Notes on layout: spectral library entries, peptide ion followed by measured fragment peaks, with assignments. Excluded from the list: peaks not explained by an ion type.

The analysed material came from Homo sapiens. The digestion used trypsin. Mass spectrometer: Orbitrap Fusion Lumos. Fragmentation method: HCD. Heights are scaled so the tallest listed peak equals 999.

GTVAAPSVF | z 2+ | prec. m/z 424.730
120.081|564 Imm-F
131.081|44 a2
157.096|46 internal PS-28
159.076|56 b2
166.086|999 y1
167.081|131 internal PS-18
185.092|93 internal PS
240.134|197 b3-18
258.145|57 b3
265.155|76 y2
266.150|164 internal PSV-18
284.160|58 internal PSV
329.181|90 b4
355.198|77 internal APSV
382.208|207 b5-18
400.218|193 b5
449.239|231 y4
520.276|85 y5
566.293|83 b7-18
584.301|73 b7
655.379|53 a8
665.361|110 b8-18
683.373|83 b8
Probability correct: 0.99